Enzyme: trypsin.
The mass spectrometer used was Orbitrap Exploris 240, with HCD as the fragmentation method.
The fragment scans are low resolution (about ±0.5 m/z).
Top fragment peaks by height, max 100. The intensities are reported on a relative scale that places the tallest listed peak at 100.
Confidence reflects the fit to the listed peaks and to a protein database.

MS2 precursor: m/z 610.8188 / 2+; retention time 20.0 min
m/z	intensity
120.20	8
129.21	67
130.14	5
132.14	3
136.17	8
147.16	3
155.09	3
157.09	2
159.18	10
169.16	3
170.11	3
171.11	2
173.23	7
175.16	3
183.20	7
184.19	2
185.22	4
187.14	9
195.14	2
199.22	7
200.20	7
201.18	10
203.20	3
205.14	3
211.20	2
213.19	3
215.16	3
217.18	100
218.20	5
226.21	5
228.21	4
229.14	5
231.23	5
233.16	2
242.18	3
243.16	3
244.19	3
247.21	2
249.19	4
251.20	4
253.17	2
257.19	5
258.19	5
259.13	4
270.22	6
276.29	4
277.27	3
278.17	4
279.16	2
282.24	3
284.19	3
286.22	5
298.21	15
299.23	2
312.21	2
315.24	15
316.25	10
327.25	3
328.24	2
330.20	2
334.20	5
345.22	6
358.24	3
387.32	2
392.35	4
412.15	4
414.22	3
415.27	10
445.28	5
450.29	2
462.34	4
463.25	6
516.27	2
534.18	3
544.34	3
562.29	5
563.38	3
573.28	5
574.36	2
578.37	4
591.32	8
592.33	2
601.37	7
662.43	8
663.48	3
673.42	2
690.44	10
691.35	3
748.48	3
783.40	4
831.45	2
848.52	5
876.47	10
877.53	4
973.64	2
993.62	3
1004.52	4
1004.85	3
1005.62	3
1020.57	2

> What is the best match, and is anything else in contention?
KFGEEVWKPT (high, 99%)

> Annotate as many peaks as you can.
217.18 = y2; 345.22 = y3; 276.29 = b2; 462.34 = b4; 591.32 = b5; 690.44 = b6; 876.47 = b7; 1004.52 = b8; 327.25 = y3-H2O; 315.24 = b3-H2O; 445.28 = b4-NH3; 573.28 = b5-H2O; 673.42 = b6-NH3; 159.18 = immonium W; 592.33 = b5 13C; 691.35 = b6 13C; 877.53 = b7 13C

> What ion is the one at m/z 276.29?
m/z 276.29 is due to b2, that is, the first 2 residues (KF), charge 1+.

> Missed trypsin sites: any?
Number missed: 1, directly after K1.